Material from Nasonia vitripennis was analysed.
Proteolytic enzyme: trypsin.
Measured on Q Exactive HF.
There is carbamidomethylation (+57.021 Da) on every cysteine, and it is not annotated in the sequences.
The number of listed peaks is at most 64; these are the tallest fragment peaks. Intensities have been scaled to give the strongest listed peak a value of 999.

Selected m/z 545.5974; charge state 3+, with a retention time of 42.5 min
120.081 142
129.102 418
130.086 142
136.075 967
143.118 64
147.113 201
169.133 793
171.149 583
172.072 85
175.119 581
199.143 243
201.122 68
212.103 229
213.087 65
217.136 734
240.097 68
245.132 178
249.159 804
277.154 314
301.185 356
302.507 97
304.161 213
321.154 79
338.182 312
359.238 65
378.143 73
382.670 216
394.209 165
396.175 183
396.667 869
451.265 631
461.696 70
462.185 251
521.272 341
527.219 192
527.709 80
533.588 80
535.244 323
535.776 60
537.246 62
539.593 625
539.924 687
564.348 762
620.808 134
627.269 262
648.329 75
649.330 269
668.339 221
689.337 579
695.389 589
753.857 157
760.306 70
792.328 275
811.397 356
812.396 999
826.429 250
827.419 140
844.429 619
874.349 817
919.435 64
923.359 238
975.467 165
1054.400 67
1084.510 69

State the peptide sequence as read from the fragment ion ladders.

Neutral precursor mass: 1633.770 Da, from m/z 545.5974 at charge 3+.

From the C-terminus, the y series, with water plus one proton (19.018) as its origin:
y1 175.119: +156.101 = R
y2 338.182: +163.063 = Y
y3 451.265: +113.083 = L/I
y4 564.348: +113.083 = L/I
y5 695.389: +131.041 = M
y6 826.429: +131.040 = M
y8 1084.510: +258.081 = tentatively E + E
Subtract the last y ion from the whole peptide (MH+): 550.27 = a gap, not read here

So far the sequence reads <550.27><258.081>MMLLYR, with masses in place of the unread parts. Read L as L or I.

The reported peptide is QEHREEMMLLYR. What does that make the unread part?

550.27 Da is QEHR, whose residues add up to 550.261.
258.081 Da is EE, whose residues add up to 258.085.
Whole peptide: calculated 1633.770 Da, measured 1633.770.

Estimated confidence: high
Ion assignments: immonium Y at 136.075, y1 at 175.119, internal-ML-CO at 217.136, b2-H2O at 240.097, internal-ML at 245.132, internal-LY-CO at 249.159, internal-LY at 277.154, y2-NH3 at 321.154, y2 at 338.182, b3-NH3 at 378.143, b6-H2O++ at 396.175, b6-NH3++ at 396.667, y3 at 451.265, b7-H2O++ at 461.696, b7-NH3++ at 462.185, b8-H2O++ at 527.219, b8-NH3++ at 527.709, precursor-H2O+++ at 539.593, precursor-NH3+++ at 539.924, y4 at 564.348, y9++ at 620.808, y10++ at 689.337, y5 at 695.389, y11++ at 753.857, b6-NH3 at 792.328, y6 at 826.429, b7-NH3 at 923.359, b8-NH3 at 1054.400, y8 at 1084.510